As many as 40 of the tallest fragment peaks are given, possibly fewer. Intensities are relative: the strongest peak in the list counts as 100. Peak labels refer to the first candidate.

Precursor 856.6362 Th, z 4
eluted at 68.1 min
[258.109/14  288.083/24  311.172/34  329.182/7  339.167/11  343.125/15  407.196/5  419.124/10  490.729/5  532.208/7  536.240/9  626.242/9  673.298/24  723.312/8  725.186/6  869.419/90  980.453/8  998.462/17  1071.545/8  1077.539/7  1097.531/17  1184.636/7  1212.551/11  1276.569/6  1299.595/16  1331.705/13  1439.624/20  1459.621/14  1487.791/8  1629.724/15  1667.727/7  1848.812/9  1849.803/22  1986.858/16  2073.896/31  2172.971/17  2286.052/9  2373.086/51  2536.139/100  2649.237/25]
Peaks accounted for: y22 2536.139; y7 869.419; y21 2373.086; y18 2073.896; y23 2649.237; y5 673.298; int(GDD) 288.083; y16 1849.803; y9 1097.531; y8 998.462; y19 2172.971; y17 1986.858; y11 1299.595; y14 1629.724; y12 1459.621; b3 258.109; y10 1212.551; b4-H2O 339.167; int(GDDM) 419.124; b7-H2O 626.242; y20 2286.052; y4 536.240; int(PVHEME) 723.312; y8-H2O 980.453; y8-H2O^2+ 490.729; y3 407.196
Candidate: EAGVGDDMIYSIVSHGYGLC(cam)SDVEPVHEMEK, confident, 99%
Modified residues: carbamidomethylation on C20; Elemental formula: C146H223N37O52S3; Error: +1.5 ppm; Intensity explained: 79%; Source protein: HDIG domain protein (FUT82_07350, A0A0B7GP96); Protein positions: 79-109; Residues whose order the peaks leave open: E1-G3, V4-M8, G16-Y17, G18-L19, P25-V26, M29-K31

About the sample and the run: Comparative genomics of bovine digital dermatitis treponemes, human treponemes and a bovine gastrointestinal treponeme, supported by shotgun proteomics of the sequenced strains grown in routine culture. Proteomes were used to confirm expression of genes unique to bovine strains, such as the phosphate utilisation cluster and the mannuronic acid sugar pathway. Conditions of this sample: organism: Treponema phagedenis; material: cell pellet. The proteins had been digested by trypsin. The instrument in this experiment was Q Exactive.